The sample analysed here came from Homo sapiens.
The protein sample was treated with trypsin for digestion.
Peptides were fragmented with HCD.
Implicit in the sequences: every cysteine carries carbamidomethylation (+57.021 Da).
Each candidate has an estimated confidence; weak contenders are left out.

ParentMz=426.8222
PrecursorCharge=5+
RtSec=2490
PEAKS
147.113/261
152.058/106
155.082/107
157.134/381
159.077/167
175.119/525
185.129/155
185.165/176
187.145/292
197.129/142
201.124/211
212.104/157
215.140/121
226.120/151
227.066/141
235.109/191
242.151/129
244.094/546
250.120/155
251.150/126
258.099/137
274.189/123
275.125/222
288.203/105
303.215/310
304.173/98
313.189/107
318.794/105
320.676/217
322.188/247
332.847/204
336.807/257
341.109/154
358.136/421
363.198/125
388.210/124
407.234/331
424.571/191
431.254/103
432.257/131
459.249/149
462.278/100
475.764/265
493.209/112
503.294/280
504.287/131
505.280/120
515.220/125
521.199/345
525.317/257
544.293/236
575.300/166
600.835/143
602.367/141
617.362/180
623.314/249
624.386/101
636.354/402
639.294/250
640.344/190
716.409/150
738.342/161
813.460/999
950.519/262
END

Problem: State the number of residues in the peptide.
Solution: Residue count: 19.

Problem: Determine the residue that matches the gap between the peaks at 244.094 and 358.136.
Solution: It works out to 114.042, which fits asparagine (N) (residue mass 114.043).

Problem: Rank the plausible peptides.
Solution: DQNYPGAIAIHHPNVAEKR (almost certain, 99%)

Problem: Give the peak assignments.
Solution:
- internal PG, 155.082
- internal AI-CO, 157.134
- y1, 175.119
- internal AI, 185.129
- internal PN, 212.104
- internal PGA, 226.120
- b2-NH3, 227.066
- internal GAI, 242.151
- b2, 244.094
- internal IH, 251.150
- internal HH, 275.125
- y2, 303.215
- internal GAIA, 313.189
- internal AIH, 322.188
- b3-NH3, 341.109
- b3, 358.136
- y9 3+, 363.198
- internal IHH, 388.210
- y7 2+, 407.234
- y11 3+, 424.571
- y3, 432.257
- internal AIHH, 459.249
- y8 2+, 475.764
- a4, 493.209
- y4, 503.294
- b4, 521.199
- y9 2+, 544.293
- y10 2+, 600.835
- y5, 602.367
- y11 2+, 636.354
- y6, 716.409
- y7, 813.460
- y8, 950.519

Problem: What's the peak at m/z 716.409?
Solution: The peak at m/z 716.409 is assigned to y6, which represents the last 6 residues (NVAEKR), charge 1+.

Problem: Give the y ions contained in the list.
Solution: y1, y2, y3, y4, y5, y6, y7, y8, y9, y10 and y11.

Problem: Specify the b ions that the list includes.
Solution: b2, b3 and b4.

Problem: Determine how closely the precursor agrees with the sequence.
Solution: The calculated value is m/z 426.8226, and the resulting error is -0.9 ppm.